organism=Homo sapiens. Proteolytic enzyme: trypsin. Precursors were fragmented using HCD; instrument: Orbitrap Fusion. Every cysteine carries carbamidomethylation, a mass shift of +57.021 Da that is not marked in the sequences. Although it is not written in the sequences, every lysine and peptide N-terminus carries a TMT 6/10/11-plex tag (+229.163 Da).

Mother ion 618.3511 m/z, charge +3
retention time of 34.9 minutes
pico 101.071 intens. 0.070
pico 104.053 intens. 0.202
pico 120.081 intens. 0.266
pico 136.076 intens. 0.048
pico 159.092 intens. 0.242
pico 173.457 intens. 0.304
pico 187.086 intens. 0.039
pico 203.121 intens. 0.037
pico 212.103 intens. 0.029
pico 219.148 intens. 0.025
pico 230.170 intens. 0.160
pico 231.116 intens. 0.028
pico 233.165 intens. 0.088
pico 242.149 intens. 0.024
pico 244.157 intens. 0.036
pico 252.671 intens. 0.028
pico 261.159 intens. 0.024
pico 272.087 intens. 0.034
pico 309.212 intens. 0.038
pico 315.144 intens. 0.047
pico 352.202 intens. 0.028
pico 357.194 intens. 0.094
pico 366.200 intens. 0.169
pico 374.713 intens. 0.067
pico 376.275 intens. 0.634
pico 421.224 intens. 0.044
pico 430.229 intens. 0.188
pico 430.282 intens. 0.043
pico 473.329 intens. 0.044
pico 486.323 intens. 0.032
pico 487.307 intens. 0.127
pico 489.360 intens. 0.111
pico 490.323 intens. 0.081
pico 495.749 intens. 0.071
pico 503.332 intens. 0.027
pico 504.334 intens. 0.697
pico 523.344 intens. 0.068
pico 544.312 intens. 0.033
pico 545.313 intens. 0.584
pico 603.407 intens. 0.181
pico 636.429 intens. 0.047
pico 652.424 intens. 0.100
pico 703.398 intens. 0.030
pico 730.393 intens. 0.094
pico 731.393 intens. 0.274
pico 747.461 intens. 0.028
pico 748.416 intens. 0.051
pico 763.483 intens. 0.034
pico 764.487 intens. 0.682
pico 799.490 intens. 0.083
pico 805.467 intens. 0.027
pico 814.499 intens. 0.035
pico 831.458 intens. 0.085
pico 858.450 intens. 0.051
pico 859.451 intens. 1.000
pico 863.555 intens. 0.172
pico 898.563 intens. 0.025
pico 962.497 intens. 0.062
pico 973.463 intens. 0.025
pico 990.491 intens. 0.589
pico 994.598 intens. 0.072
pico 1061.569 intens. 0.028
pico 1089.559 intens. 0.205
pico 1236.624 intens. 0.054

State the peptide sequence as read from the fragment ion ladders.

Precursor record: m/z 618.3511 | charge 3+ | neutral mass 1852.031 Da.

The y ladder begins at 19.018 (water plus a proton) and is read from the C-terminus:
y1 376.275: +357.257 = K(+229.16)
y2 504.334: +128.059 = Q
y4 764.487: +260.153 = a gap that fits F + L/I (order open)
y5 863.555: +99.068 = V
y6 994.598: +131.043 = M
How far from the last y ion to MH+? 858.44 = a stretch of undetermined residues

With a proton (1.007) as the starting point, the b ladder from the N-terminus reads:
b2 430.282: +429.275 = a gap that fits L/I + S, or T + V, after taking off the terminal +229.16 (order open)
b3 545.313: +115.031 = D
b4 731.393: +186.080 = W
b5 859.451: +128.058 = Q
b6 990.491: +131.040 = M
b7 1089.559: +99.068 = V
b8 1236.624: +147.065 = F
Mass difference, last b ion to MH+ minus H2O: 598.40 = a stretch of undetermined residues

From b 1236.624, y 504.334 and the neutral mass: 113.09 = L/I

Result: {429.275}DWQMVFLQK, incomplete where a mass is shown. I and L are not distinguished.

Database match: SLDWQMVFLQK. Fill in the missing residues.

(+229.16)-SL accounts for the 429.275 gap (calc. 429.279).
Its calculated mass is 1852.032 Da, and the precursor gives 1852.031.

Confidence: 0.99
Assigned peaks:
immonium Q	101.07
immonium M	104.05
immonium F	120.08
immonium W	159.09
internal MV-CO	203.12
cleaved tag	230.17
internal MV	231.12
internal FL-CO	233.17
internal LQ	242.15
y2-NH3++	244.16
y2++	252.67
internal FL	261.16
y3++	309.21
internal WQ	315.14
y1+	376.28
b2+	430.28
y2-H2O+	486.32
y2-NH3+	487.31
y2+	504.33
b3+	545.31
a4+	703.40
b4+	731.39
y4-NH3+	747.46
y4+	764.49
a5+	831.46
b5+	859.45
y5+	863.56
a6+	962.50
b6-NH3+	973.46
b6+	990.49
y6+	994.60
a7+	1061.57
b7+	1089.56
b8+	1236.62